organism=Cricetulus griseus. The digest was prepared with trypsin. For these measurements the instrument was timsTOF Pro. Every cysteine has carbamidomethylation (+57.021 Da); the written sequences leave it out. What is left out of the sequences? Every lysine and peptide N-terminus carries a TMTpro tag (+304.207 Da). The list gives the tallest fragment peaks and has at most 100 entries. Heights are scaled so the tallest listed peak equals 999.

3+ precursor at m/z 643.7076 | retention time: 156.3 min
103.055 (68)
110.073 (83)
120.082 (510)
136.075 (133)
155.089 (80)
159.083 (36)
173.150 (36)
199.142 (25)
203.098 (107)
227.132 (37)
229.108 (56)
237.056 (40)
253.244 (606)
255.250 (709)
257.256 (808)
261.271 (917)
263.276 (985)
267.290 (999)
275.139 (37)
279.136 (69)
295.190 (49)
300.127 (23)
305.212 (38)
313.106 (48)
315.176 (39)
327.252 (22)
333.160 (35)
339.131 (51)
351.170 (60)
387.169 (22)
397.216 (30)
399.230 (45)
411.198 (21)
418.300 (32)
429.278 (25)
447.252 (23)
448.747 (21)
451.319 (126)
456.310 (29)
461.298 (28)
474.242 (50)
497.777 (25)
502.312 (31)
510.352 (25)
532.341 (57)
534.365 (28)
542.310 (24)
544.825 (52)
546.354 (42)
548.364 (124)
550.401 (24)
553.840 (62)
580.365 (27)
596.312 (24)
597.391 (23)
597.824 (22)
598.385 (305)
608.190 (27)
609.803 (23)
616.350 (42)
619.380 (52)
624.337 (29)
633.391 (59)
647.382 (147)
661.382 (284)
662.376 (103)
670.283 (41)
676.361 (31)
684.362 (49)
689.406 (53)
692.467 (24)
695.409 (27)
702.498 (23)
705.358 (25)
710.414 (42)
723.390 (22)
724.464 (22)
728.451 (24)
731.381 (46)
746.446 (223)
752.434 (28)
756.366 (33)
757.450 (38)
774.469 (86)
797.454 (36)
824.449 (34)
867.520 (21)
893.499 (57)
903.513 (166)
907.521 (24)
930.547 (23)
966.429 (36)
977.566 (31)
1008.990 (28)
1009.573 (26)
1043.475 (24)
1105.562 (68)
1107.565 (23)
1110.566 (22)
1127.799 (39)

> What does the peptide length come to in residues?
Residue count: 11.

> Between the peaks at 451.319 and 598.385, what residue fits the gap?
Observed difference: 147.066. Matching residue: phenylalanine (F). Residue mass: 147.068.

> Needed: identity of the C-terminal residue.
Residue: lysine (K).

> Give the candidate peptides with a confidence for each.
LNELESDLIFK
How sure: very high

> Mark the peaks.
120.082: imm F, 305.212: whole tag, 418.300: b1, 451.319: y1, 461.298: y5-18^2+, 532.341: b2, 598.385: y2, 633.391: a3, 661.382: b3, 757.450: b4-17, 774.469: b4, 903.513: b5, 1009.573: y6-17, 1105.562: b7

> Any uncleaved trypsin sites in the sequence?
Zero missed sites.

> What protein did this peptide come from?
Pyridoxal-dependent decarboxylase domain-containing protein 1 (H671_1g2072, A0A061IPF9), residues 552 to 562 (shared; other genes: 4).